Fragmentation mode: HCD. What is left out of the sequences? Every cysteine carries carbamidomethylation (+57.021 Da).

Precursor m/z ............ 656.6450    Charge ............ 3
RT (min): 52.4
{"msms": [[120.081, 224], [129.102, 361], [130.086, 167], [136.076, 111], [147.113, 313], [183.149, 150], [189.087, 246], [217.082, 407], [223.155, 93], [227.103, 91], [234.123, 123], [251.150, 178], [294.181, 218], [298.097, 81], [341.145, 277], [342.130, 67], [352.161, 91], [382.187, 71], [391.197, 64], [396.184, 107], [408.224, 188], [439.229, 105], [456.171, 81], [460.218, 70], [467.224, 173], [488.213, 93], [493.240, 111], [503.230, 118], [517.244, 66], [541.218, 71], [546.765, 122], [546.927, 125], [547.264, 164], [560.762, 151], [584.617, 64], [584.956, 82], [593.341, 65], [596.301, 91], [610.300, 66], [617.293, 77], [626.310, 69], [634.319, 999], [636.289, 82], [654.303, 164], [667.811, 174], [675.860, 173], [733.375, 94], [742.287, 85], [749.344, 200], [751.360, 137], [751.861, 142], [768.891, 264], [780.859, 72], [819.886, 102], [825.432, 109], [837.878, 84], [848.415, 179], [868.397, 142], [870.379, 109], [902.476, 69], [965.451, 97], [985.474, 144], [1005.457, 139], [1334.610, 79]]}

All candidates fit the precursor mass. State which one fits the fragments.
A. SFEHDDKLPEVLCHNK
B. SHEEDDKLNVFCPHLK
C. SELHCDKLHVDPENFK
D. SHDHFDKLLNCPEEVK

C, that is, SELHCDKLHVDPENFK.

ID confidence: high
Ions assigned: 634.319 y5; 217.082 b2; 129.102 y1-18; 147.113 y1; 341.145 int. PEN; 189.087 a2; 120.081 Imm-F; 294.181 y2; 749.344 y6; 408.224 y3; 848.415 y7; 251.150 int. LH; 667.811 b11^2; 467.224 b4; 130.086 y1-17; 547.264 y13^3 M+1; 560.762 b9^2; 985.474 y8; 751.861 y12^2 M+1; 751.360 y12^2; 546.927 y13^3; 493.240 y8^2; 870.379 b7; 439.229 a4; 819.886 y13^2; 965.451 b8-18; 223.155 int. LH-28; 488.213 int. PENF; 227.103 int. PE; 352.161 int. HVD; 742.287 b6; 837.878 b14^2; 456.171 int. DPEN; 298.097 int. HC; 1334.610 b11; 617.293 y5-17; 780.859 b13^2; 541.218 int. HCDK; 342.130 int. DPE; 610.300 b10^2; 517.244 int. CDKL; 391.197 y3-17